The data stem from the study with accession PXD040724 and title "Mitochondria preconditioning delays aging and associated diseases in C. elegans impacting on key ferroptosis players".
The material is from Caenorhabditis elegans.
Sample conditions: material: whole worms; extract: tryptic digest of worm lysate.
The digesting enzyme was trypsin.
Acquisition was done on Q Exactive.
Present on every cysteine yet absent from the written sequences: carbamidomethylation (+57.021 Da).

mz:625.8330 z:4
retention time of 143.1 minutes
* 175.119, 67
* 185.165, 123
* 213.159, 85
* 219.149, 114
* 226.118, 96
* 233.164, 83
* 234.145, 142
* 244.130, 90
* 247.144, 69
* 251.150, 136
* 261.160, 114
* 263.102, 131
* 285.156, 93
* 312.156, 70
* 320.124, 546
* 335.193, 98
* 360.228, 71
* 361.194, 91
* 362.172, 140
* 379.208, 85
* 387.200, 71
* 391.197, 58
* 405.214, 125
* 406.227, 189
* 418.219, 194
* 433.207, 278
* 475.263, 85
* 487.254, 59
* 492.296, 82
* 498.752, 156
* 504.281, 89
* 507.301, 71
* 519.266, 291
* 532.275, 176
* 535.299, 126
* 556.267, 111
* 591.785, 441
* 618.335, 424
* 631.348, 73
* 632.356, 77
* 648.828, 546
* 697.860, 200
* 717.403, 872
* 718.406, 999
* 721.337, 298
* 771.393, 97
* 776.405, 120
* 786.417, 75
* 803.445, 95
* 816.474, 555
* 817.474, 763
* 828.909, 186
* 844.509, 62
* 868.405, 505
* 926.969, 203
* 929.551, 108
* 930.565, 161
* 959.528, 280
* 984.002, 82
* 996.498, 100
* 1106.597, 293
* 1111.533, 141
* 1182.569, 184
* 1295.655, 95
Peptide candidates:
#1 GVQIHLPVDFVIADKFAEDATSK, 99%
Error: +0.8 ppm; Matched intensity: 36%; Backbone bonds with an ion: 15 of 22; From protein: Probable phosphoglycerate kinase (pgk-1, P91427); Residues: 276-298
Assigned peaks: 234.15 y2, 285.16 b3, 312.16 internal-PVD, 335.19 y3, 360.23 internal-FVI, 362.17 internal-VDF, 379.21 internal-QIH, 391.20 internal-DKF, 406.23 y4, 492.30 internal-QIHL, 498.75 y9²⁺, 507.30 a5, 535.30 b5, 556.27 y10²⁺, 591.79 y11²⁺, 697.86 y13²⁺, 721.34 y7, 771.39 y14²⁺, 828.91 y15²⁺, 844.51 b8, 868.41 y8, 926.97 y17²⁺, 959.53 b9, 996.50 y9, 1106.60 b10, 1111.53 y10, 1182.57 y11, 1295.66 y12